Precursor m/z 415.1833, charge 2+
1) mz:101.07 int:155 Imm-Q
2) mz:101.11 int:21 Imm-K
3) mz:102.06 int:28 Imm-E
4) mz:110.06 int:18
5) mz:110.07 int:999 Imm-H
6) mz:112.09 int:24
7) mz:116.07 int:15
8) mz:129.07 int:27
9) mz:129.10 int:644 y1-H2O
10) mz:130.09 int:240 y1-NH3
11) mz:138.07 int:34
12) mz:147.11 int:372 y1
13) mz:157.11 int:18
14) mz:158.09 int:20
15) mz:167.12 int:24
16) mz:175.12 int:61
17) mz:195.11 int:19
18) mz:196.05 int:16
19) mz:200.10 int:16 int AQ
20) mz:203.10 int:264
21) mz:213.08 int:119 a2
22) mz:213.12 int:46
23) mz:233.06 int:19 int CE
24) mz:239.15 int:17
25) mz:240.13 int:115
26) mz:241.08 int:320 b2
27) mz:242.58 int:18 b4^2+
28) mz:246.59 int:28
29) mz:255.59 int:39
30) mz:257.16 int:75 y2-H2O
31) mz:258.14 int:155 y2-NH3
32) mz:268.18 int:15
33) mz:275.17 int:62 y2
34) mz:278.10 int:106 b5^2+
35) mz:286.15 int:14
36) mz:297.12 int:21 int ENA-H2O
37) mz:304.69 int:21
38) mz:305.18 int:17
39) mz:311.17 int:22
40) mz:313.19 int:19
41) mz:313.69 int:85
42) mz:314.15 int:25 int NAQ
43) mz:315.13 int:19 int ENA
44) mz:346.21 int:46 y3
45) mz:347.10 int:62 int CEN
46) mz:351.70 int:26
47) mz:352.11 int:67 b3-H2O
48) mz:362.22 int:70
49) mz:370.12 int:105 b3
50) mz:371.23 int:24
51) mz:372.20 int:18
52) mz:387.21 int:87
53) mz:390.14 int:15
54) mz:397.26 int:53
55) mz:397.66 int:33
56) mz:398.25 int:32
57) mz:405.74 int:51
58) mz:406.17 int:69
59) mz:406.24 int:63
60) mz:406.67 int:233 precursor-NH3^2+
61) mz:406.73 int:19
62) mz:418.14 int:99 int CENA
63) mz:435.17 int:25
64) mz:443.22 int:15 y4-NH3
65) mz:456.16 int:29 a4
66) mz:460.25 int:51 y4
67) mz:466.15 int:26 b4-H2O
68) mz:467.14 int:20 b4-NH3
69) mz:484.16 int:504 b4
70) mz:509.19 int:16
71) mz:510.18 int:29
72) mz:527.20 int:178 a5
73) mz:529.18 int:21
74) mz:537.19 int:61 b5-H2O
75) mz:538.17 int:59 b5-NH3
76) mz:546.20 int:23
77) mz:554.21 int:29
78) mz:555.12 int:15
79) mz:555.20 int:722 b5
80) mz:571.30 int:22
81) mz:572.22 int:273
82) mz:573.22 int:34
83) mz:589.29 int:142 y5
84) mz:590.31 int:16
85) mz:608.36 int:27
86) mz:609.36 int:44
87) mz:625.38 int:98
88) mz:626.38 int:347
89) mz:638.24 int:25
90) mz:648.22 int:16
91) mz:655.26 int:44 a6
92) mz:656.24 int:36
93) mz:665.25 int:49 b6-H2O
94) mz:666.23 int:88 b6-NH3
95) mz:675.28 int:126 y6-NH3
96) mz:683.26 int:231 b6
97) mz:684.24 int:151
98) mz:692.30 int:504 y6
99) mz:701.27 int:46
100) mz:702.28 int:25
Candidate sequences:
1) HCENAQK (99%)
Mods: none
Formula: C32H52N12O12S
Bond coverage: 6 of 6
Residues whose order the peaks leave open: none

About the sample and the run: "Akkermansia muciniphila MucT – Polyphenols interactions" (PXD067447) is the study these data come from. The sample comes from Akkermansia muciniphila ATCC BAA-835. Conditions of this sample: strain: MucT (ATCC BAA-835); material: cells; medium: basal medium; treatment: vehicle control; time: 12 h. The protein sample was treated with trypsin for digestion. Acquired on Orbitrap Exploris 480 with HCD.